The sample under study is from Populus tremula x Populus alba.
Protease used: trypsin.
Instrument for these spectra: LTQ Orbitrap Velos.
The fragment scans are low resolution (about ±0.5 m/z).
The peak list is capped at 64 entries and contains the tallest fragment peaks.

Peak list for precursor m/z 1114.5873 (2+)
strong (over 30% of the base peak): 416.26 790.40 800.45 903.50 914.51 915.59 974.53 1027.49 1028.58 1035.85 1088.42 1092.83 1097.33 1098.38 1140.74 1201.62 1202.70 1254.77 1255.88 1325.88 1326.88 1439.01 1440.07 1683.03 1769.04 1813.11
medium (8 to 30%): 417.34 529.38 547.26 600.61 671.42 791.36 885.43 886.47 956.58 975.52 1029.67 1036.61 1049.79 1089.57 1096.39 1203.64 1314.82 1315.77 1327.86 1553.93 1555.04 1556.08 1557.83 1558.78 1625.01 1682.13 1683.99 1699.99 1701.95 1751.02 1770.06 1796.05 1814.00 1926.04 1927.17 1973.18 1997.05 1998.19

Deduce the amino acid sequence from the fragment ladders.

Given a precursor m/z of 1114.5873 and a charge of 2+, the neutral mass equals 2227.160 Da.

y-ion ladder, read starting at the C-terminus, from H2O plus a proton (19.018):
y ion 416.26: +397.24 = an unread stretch
y ion 600.61: +184.35 = tentatively A + L/I, or P + S, order unknown
y ion 671.42: +70.81 = A
y ion 800.45: +129.03 = E
y ion 914.51: +114.06 = N
y ion 1027.49: +112.98 = L/I
y ion 1140.74: +113.25 = L/I
y ion 1254.77: +114.03 = N
y ion 1325.88: +71.11 = A
y ion 1439.01: +113.13 = L/I
y ion 1553.93: +114.92 = D
y ion 1625.01: +71.08 = A
y ion 1682.13: +57.12 = G
y ion 1769.04: +86.91 = S
y ion 1973.18: +204.14 = tentatively F + G, or G + M(+15.99), order unknown
Gap from the last y ion to MH+: 254.99 = tentatively R + V, order unknown

b series, read from the N-terminus, starting from a proton (1.007):
b ion 547.26: +546.25 = an unread stretch
b ion 790.40: +243.14 = tentatively D + K/Q, or E + N, or G + W, or R + S, order unknown
b ion 903.50: +113.10 = L/I
b ion 974.53: +71.03 = A
b ion 1088.42: +113.89 = N
b ion 1201.62: +113.20 = L/I
b ion 1314.82: +113.20 = L/I
b ion 1557.83: +243.01 = tentatively D + K/Q, or E + N, or G + W, or R + S, order unknown
b ion 1699.99: +142.16 = a gap consistent with A + A
b ion 1813.11: +113.12 = L/I
b ion 1926.04: +112.93 = L/I
b ion 1997.05: +71.01 = A
The last b ion falls 213.11 short of MH+ minus water, which corresponds to tentatively G + R, or N + V, order unknown

Between the cleavages of b 1699.99 and y 600.61, by the precursor mass: 71.43 = A

The steps fix [254.99][204.14]SGADLANLLNEAALLA[213.11], where a mass stands for residues that they leave open. I and L are not distinguished.

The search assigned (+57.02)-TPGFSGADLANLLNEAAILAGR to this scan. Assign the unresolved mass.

Gap 254.99 -> (+57.02)-TP (255.122)
Gap 204.14 -> GF (204.090)
Gap 213.11 -> GR (213.123)
Its calculated mass is 2227.160 Da, and the precursor gives 2227.160.

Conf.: 0.85
Assigned peaks:
ion	m/z
y4	416.26
y6	600.61
y7	671.42
y8	800.45
y9	914.51
y10	1027.49
y11	1140.74
y12	1254.77
y13	1325.88
y14	1439.01
y15	1553.93
y16	1625.01
y17	1682.13
y18	1769.04
y20	1973.18
y21 2+	1035.85
b5	547.26
b8	790.40
b9	903.50
b10	974.53
b11	1088.42
b12	1201.62
b13	1314.82
b15	1557.83
b17	1699.99
b18	1813.11
b19	1926.04
b20	1997.05
y18-H2O	1751.02
b9-H2O	885.43
b10-H2O	956.58
b18-NH3	1796.05
y5 or b5-H2O	529.38
y4 iso1	417.34
b8 iso1	791.36
y9 iso1	915.59
b10 iso1	975.52
y10 iso1	1028.58
b11 iso1	1089.57
b12 iso1	1202.70
y12 iso1	1255.88
b13 iso1	1315.77
y13 iso1	1326.88
y14 iso1	1440.07
y15 iso1	1555.04
b15 iso1	1558.78
y18 iso1	1770.06
b18 iso1	1814.00
b19 iso1	1927.17
b20 iso1	1998.19